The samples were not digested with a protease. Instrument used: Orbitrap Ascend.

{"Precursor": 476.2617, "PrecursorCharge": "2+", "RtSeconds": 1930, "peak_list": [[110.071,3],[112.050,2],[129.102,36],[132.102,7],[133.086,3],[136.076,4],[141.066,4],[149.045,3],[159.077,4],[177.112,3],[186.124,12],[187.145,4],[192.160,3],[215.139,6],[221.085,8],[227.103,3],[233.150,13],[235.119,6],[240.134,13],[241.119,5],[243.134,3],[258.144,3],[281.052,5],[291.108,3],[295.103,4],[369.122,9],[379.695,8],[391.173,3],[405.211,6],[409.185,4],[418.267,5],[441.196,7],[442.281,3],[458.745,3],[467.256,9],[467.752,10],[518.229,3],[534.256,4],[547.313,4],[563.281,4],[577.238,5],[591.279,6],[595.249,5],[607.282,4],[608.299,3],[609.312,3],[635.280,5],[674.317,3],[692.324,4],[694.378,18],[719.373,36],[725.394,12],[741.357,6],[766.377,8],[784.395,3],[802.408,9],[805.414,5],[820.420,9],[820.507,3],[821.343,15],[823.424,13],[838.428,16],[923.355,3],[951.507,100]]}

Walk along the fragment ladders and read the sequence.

The precursor has m/z 476.2617 and charge 2+, which gives a neutral mass of 950.509 Da.

y series | from C-terminus | start H2O + H+ (19.018):
y1 132.102: +113.084 = L/I
y2 233.150: +101.048 = T
y4 418.267: +185.117 = a gap that fits G + K (order open)
y5 547.313: +129.046 = E
y6 694.378: +147.065 = F
y7 823.424: +129.046 = E
Subtracting the last y ion from MH+: 128.09 = K

Reading the b ions from the N-terminus, with a proton (1.007) as the start:
b2 258.144: +257.137 = a gap that fits E + K, or R + T (order open)
b3 405.211: +147.067 = F
b4 534.256: +129.045 = E
b5 591.279: +57.023 = G
b6 719.373: +128.094 = K
b7 820.420: +101.047 = T
What remains between the final b ion and the whole peptide (MH+, less water)? 113.09 = L/I

The peptide comes out as KEFEGKTL, calculated mass 950.507 Da. Note that the steps do not separate L from I.

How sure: firm
Peaks accounted for: y1 at 132.102, y2-H2O at 215.139, y2 at 233.150, b2-H2O at 240.134, b2-NH3 at 241.119, b2 at 258.144, b3 at 405.211, y4 at 418.267, precursor-H2O²⁺ at 467.256, precursor-NH3²⁺ at 467.752, b4 at 534.256, y5 at 547.313, a5 at 563.281, b5 at 591.279, y6 at 694.378, b6 at 719.373, b7-H2O at 802.408, y7-H2O at 805.414, b7 at 820.420, y7 at 823.424